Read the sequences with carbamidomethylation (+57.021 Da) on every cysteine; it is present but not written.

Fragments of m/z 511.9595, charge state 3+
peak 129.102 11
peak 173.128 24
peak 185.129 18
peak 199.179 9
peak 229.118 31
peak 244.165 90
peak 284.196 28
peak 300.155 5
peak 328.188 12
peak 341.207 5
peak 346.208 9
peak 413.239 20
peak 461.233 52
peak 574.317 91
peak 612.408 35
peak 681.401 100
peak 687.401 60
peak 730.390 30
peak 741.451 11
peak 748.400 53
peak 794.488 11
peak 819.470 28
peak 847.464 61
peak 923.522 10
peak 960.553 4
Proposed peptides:
1) LLRDYSVLLDQAK	0.90
Mods: none
Calculated mass: 1532.8562 Da
Precursor error: +0.3 ppm
Intensity explained: 54%
Cleavages seen: 5 of 12
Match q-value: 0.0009
Neutral mass: 1532.857 Da
Stretches of unproven order: L1-S6, Q11-K13
Assignments: 129.10 [y1-H2O], 199.18 [a2], 229.12 [int. LD], 346.21 [y3], 461.23 [y4], 574.32 [y5], 687.40 [y6], 730.39 [b6-H2O], 748.40 [b6], 819.47 [a7], 847.46 [b7], 960.55 [b8]

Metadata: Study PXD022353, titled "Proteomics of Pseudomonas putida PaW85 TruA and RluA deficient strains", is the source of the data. The sample was sourced from Pseudomonas putida KT2440. Protease: trypsin. Source instrument: LTQ Orbitrap XL.